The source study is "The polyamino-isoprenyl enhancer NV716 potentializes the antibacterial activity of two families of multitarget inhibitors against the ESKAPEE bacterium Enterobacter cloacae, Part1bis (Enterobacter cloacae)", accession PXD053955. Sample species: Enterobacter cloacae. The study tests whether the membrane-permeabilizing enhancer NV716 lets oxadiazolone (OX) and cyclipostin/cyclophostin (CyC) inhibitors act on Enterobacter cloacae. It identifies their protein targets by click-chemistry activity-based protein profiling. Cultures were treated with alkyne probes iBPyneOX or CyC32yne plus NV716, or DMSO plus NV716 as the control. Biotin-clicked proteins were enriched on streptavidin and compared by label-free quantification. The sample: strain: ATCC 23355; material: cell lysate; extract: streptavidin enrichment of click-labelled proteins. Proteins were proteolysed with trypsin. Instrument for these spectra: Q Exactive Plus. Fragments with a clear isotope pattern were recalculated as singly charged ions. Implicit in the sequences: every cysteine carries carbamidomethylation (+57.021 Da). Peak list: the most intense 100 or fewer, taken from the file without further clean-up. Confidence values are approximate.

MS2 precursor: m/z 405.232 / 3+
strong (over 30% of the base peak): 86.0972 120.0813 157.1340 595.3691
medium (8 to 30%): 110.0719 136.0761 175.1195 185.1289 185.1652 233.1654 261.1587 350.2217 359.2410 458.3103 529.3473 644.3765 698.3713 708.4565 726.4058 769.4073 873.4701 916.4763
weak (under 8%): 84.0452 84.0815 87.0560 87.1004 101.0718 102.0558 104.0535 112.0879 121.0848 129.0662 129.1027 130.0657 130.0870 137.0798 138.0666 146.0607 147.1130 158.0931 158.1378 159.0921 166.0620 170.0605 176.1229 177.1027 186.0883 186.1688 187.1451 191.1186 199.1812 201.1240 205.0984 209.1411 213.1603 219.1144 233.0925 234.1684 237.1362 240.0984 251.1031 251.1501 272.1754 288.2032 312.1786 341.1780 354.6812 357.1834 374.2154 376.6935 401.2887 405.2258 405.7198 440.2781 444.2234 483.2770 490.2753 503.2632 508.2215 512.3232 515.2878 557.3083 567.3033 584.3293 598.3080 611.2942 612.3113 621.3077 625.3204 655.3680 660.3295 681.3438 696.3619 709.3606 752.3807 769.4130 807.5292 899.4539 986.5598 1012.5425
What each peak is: 86.10 [L/I immonium]; 157.13 [a2]; 120.08 [F immonium]; 175.12 [y1]; 110.07 [H immonium]; 769.41 [y6]; 233.17 [int. IF-28]; 916.48 [y7]; 698.37 [y5]; 185.13 [b2]; 261.16 [int. IF]; 899.45 [y7-17]; 191.12 [int. FA-28]; 312.18 [y2]; 752.38 [y6-17]; 584.33 [y4]; 681.34 [y5-17]; 87.10 [L/I immonium 13C]; 158.14 [a2 13C]; 219.11 [int. FA]; 158.09 [y1-17]; 483.28 [y3]; 121.08 [F immonium 13C]; 376.69 [y6-17^2]; 234.17 [int. IF-28 13C]; 515.29 [y8^2]; 567.30 [y4-17]; 112.09 [R-17 immonium]; 341.18 [y5-17^2]; 176.12 [y1 13C]; 1012.54 [y8-17]; 186.09 [int. AN]; 87.06 [N immonium]
Proposed peptides:
- AIIFANTK(carb)HR: good, 90%
Monoisotopic mass: 1212.6727 Da
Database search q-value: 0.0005
Taxon: Enterobacter cloacae